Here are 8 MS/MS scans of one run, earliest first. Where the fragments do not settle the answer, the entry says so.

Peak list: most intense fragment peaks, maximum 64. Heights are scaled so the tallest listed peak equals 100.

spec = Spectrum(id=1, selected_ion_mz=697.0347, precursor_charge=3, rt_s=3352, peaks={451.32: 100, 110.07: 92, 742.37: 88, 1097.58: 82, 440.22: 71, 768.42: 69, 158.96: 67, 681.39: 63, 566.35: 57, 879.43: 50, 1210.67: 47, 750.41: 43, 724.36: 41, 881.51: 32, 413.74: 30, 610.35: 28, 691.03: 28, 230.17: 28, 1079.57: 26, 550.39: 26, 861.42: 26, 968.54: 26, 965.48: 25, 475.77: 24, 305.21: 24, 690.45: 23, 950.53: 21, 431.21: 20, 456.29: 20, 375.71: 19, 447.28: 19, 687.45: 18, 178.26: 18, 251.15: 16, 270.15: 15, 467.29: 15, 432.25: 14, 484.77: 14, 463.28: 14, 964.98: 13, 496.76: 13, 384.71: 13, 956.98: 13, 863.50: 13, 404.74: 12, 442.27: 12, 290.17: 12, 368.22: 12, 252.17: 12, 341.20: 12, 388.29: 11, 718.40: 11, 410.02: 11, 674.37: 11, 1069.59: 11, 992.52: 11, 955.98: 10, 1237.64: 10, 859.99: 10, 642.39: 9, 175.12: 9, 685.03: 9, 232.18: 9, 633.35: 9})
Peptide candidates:
#1 [TMTpro]-GTFASLSELH[Oxidation]C[Carbamidomethyl]DK[TMTpro] (confidence 60%)
Fragment assignments: imm. H at 110.07, intact tag at 305.21, y4-H2O(2+) at 431.21, y4(2+) at 440.22, y1 at 451.32, b2 at 463.28, y5(2+) at 496.76, y2 at 566.35, b3 at 610.35, b4 at 681.39, p-H2O(3+) at 691.03, b5-H2O at 750.41, b5 at 768.42, y4-H2O at 861.42, b6-H2O at 863.50, y4 at 879.43, b6 at 881.51, b7-H2O at 950.53, b7 at 968.54, y5 at 992.52, a8 at 1069.59, b8-H2O at 1079.57, b8 at 1097.58, b9 at 1210.67

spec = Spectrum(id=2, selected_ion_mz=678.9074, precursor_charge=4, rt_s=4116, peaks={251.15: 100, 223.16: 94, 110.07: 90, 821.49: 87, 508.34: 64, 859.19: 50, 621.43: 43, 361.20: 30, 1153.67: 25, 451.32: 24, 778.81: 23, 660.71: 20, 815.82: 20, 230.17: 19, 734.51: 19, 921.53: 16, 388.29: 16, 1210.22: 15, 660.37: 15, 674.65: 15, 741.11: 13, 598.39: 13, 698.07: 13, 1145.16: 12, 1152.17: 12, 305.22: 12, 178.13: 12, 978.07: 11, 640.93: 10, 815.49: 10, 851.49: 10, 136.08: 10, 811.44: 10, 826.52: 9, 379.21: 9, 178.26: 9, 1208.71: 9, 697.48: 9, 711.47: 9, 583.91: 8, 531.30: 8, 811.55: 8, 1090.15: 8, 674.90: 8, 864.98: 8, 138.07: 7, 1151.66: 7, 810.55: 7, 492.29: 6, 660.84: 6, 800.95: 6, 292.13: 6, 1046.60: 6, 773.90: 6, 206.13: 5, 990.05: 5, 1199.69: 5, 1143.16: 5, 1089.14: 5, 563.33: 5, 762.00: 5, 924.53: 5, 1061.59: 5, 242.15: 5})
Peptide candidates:
#1 HLQLAIRNDEELNK[TMTpro]LLGK[TMTpro] (confidence 99%)
Modifications: a TMTpro tag on K14 and a TMTpro tag on K18
Intensity explained: 72%
Bonds covered: 14 of 17
Order not shown by the fragments: I6-D9
Fragment assignments: imm. H at 110.07, a2 at 223.16, internal-LQ at 242.15, b2 at 251.15, intact tag at 305.22, b3-H2O at 361.20, b3 at 379.21, y1 at 451.32, b4 at 492.29, y2 at 508.34, b9(2+) at 531.30, b5 at 563.33, y5(2+) at 583.91, y3 at 621.43, y6(2+) at 640.93, b14(3+) at 660.37, b14(3+) 13C at 660.71, p-NH3(4+) at 674.65, p-NH3(4+) 13C at 674.90, y7(2+) at 697.48, b15(3+) at 698.07, y4 at 734.51, y14(3+) at 741.11, y8(2+) at 762.00, b13(2+) at 773.90, y15(3+) at 778.81, b7-NH3 at 815.49, y16(3+) at 821.49, y9(2+) at 826.52, y17(3+) at 859.19, b14(2+) at 990.05, b15(2+) at 1046.60, b9 at 1061.59

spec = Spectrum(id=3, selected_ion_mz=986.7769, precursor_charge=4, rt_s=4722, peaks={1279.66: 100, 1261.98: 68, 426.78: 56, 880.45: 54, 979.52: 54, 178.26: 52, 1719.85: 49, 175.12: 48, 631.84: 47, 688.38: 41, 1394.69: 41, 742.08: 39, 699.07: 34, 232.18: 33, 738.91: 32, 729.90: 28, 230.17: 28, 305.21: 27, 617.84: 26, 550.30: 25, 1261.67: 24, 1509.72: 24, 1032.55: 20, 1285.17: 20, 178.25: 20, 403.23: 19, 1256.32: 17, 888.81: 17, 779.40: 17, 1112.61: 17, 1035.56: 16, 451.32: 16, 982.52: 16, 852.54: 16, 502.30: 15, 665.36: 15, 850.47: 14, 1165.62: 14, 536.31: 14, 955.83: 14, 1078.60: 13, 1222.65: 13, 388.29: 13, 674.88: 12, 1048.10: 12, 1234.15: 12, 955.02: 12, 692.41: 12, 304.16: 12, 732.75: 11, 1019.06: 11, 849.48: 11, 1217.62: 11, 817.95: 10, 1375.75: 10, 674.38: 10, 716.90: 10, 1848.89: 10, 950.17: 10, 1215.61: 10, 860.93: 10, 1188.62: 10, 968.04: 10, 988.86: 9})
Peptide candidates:
#1 [TMTpro]-K[TMTpro]DSC[Carbamidomethyl]YLTWK[TMTpro]EPLDDGGSVVTNYVVER as its M+1 isotope (confidence 99%)
Modifications: a TMTpro tag on the N-terminus, a TMTpro tag on K1, carbamidomethylation on C4 and a TMTpro tag on K9
Intensity explained: 64%
Bonds covered: 21 of 25
From protein: Titin (Ttn, A2ASS6)
Order not shown by the fragments: K1-D2, S3-C4, W8-K9, P11-L12
Fragment assignments: y1 at 175.12, y2 at 304.16, intact tag at 305.21, y3 at 403.23, b2(2+) at 426.78, y4 at 502.30, b4(2+) at 550.30, b5(2+) at 631.84, y5 at 665.36, b6(2+) at 688.38, b9(3+) at 699.07, b7-H2O(2+) at 729.90, b7(2+) at 738.91, b10(3+) at 742.08, y6 at 779.40, internal-TWK[TMTpro]E at 849.48, b13(3+) at 850.47, b2 at 852.54, y7 at 880.45, b14(3+) at 888.81, b17(3+) at 955.83, y8 at 979.52, b18(3+) at 988.86, b9(2+) at 1048.10, y9 at 1078.60, b10(2+) at 1112.61, y10 at 1165.62, y11 at 1222.65, y19(2+) at 1234.15, y12 at 1279.66, b6 at 1375.75, y13 at 1394.69, y14 at 1509.72, y16 at 1719.85, y17 at 1848.89

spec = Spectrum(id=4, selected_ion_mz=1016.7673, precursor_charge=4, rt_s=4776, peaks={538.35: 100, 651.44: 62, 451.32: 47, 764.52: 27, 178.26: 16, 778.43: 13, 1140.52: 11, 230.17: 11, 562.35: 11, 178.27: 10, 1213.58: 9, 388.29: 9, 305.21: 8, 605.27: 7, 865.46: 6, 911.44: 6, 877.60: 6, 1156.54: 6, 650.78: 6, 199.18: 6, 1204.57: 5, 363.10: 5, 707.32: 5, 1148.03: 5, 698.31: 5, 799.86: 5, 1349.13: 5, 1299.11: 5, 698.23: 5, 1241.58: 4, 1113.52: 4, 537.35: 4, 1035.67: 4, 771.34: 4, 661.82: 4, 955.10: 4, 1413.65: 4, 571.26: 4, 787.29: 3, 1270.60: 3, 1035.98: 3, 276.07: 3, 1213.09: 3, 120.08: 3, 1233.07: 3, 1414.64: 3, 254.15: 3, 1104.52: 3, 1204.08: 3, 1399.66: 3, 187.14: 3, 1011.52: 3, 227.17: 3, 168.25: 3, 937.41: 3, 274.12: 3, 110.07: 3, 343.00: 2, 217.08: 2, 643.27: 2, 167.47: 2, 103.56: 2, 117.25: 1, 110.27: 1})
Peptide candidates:
#1 K[TMTpro]ESESC[Carbamidomethyl]DC[Carbamidomethyl]LQGFQLTHSLGGGTGSGMGTLLISK[TMTpro] (confidence 65%)
#2 [TMTpro]-KESESC[Carbamidomethyl]DC[Carbamidomethyl]LQGFQLTHSLGGGTGSGMGTLLISK[TMTpro] (confidence 35%)
Too few site-determining ions to place the modification firmly.
Fragment assignments under the best match: imm. H at 110.07, imm. F at 120.08, internal-LL-CO at 199.18, internal-ES at 217.08, internal-LL at 227.17, internal-C[Carbamidomethyl]L at 274.12, internal-C[Carbamidomethyl]D at 276.07, intact tag at 305.21, internal-SC[Carbamidomethyl]D at 363.10, y1 at 451.32, y2 at 538.35, b2 at 562.35, b8(2+) at 650.78, y3 at 651.44, b9-H2O(2+) at 698.31, b9(2+) at 707.32, y4 at 764.52, b10(2+) at 771.34, b4 at 778.43, b11(2+) at 799.86, b5 at 865.46, y5 at 877.60, y7 at 1035.67, b15-NH3(2+) at 1035.98, b7 at 1140.52, b17-NH3(2+) at 1148.03, b17(2+) at 1156.54, b18-H2O(2+) at 1204.08, b18-NH3(2+) at 1204.57, b18(2+) at 1213.09, b19-NH3(2+) at 1233.07, b19(2+) at 1241.58, b22(2+) at 1349.13

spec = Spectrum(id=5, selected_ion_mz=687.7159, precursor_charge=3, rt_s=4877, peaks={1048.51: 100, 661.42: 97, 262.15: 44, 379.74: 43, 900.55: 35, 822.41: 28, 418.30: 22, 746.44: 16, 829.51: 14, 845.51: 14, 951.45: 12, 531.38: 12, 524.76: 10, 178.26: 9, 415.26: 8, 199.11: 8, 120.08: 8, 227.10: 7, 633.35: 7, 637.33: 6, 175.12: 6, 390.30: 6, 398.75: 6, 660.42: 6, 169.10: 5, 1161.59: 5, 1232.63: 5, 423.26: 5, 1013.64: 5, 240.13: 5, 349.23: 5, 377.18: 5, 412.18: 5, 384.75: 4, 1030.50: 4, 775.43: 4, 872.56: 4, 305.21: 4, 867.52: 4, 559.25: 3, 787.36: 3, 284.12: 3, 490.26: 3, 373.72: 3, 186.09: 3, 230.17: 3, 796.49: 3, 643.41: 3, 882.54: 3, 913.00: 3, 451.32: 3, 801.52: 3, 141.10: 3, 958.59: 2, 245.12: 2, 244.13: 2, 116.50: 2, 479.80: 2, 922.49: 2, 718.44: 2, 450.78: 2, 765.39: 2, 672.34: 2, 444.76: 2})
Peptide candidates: none found

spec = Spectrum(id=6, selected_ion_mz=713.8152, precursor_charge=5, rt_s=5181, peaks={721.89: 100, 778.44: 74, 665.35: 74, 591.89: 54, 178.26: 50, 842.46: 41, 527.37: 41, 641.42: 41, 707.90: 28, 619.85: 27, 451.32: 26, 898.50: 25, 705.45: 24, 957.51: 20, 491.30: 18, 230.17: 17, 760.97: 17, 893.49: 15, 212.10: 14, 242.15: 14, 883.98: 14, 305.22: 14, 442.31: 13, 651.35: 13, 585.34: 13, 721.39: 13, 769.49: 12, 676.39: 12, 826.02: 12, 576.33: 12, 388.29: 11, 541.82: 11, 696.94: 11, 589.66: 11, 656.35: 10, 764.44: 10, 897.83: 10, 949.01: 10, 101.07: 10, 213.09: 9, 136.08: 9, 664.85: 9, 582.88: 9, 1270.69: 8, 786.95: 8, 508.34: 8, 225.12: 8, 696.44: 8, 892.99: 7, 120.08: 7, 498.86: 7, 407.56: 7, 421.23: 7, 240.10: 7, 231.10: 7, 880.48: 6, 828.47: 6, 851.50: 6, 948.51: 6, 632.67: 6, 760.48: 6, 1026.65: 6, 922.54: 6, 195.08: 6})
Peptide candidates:
#1 [TMTpro]-EK[TMTpro]DTSC[Carbamidomethyl]LLQTELQQVEGLK[TMTpro]K[TMTpro] as its M+1 isotope (confidence 98%)
Modifications: a TMTpro tag on the N-terminus, a TMTpro tag on K2, carbamidomethylation on C6, a TMTpro tag on K19 and a TMTpro tag on K20
Intensity explained: 68%
Bonds covered: 17 of 19
From protein: RUN and FYVE domain-containing protein 1 (Rufy1, Q8BIJ7)
Order not shown by the fragments: E1-D3
Fragment assignments: imm. Q at 101.07, internal-TE-H2O at 213.09, internal-TE at 231.10, internal-LQ at 242.15, intact tag at 305.22, y2(2+) at 442.31, y1 at 451.32, b3(2+) at 491.30, y3(2+) at 498.86, y4(2+) at 527.37, b4(2+) at 541.82, b5-H2O(2+) at 576.33, y5-H2O(2+) at 582.88, b5(2+) at 585.34, y5(2+) at 591.89, y6(2+) at 641.42, b6-H2O(2+) at 656.35, b6(2+) at 665.35, y7-H2O(2+) at 696.44, y7-NH3(2+) at 696.94, y7(2+) at 705.45, b7(2+) at 721.89, y8-H2O(2+) at 760.48, y8-NH3(2+) at 760.97, y8(2+) at 769.49, b8(2+) at 778.44, y9(2+) at 826.02, b9(2+) at 842.46, b10-H2O(2+) at 883.98, b10(2+) at 892.99, b10(2+) 13C at 893.49, b11-H2O(2+) at 948.51, b11-H2O(2+) 13C at 949.01, b11(2+) at 957.51

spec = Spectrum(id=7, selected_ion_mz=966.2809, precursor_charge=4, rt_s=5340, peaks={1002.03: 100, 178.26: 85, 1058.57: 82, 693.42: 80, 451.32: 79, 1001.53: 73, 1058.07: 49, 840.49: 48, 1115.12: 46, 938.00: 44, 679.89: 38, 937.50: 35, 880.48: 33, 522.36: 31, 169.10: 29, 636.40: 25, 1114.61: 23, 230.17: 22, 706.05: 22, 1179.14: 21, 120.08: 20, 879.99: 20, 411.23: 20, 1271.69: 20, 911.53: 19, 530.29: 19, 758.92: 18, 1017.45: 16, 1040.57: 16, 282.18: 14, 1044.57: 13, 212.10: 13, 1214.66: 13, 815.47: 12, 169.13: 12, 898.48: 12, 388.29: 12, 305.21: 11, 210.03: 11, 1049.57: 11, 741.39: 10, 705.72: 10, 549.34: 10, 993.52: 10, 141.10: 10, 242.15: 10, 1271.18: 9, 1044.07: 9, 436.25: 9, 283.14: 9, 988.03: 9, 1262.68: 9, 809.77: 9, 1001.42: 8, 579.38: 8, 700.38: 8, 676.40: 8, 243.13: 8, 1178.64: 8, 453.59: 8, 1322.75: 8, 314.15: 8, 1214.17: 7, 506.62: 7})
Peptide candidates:
#1 [TMTpro]-E[Dehydrated]NPNANK[TMTpro]GTLEDQIIQANPALEAFGNAK[TMTpro] (confidence 85%)
Modifications: a TMTpro tag on the N-terminus, dehydration on E1, a TMTpro tag on K7 and a TMTpro tag on K28
Intensity explained: 80%
Bonds covered: 20 of 27
From protein: Myosin-6 (Myh6, Q02566)
Order not shown by the fragments: E1-N2, P3-N4, A5-K7, G8-T9, P19-L21
Fragment assignments: imm. F at 120.08, internal-PA-CO at 141.10, internal-PA at 169.10, internal-NP at 212.10, internal-QI at 242.15, internal-LE at 243.13, internal-PAL at 282.18, internal-PNA at 283.14, intact tag at 305.21, internal-QAN at 314.15, internal-PALE at 411.23, y1 at 451.32, y2 at 522.36, b2 at 530.29, y3 at 636.40, y4-NH3 at 676.40, b7(2+) at 679.89, y4 at 693.42, b4 at 741.39, b9(2+) at 758.92, b10(2+) at 815.47, y5 at 840.49, b11(2+) at 879.99, b11(2+) 13C at 880.48, y6 at 911.53, b12(2+) at 937.50, b12(2+) 13C at 938.00, b13(2+) at 1001.53, b13(2+) 13C at 1002.03, y7 at 1040.57, y17-NH3(2+) at 1044.07, y17-NH3(2+) 13C at 1044.57, b14-NH3(2+) at 1049.57, b14(2+) at 1058.07, b14(2+) 13C at 1058.57, b15(2+) at 1114.61, b15(2+) 13C at 1115.12, b16(2+) at 1178.64, b16(2+) 13C at 1179.14, b17(2+) at 1214.17, b17(2+) 13C at 1214.66, b18-NH3(2+) at 1262.68, b18(2+) at 1271.18, b18(2+) 13C at 1271.69

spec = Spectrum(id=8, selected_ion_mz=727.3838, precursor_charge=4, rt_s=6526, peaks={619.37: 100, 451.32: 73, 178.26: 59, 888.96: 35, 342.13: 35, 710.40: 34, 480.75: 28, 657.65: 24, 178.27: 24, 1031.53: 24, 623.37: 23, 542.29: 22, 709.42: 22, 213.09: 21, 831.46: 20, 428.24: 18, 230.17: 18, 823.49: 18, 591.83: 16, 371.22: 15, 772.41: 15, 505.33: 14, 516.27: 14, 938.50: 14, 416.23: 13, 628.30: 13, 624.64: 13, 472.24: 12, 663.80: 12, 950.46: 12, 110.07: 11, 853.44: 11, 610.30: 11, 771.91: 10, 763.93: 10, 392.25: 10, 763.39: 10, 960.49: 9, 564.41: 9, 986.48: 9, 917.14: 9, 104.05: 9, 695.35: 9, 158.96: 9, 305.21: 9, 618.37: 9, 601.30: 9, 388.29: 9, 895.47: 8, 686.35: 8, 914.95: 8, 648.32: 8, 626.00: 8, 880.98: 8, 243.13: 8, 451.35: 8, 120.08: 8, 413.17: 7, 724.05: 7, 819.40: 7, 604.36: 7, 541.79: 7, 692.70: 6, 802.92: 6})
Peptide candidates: no reliable match

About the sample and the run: Taxonomy: Mus musculus. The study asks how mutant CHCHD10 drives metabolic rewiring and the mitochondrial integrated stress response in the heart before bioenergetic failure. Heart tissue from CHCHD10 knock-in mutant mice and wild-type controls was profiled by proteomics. Recorded for this sample: material: heart. enzyme=trypsin. The peptide ions were fragmented by HCD; the mass spectrometer was Orbitrap Fusion Lumos.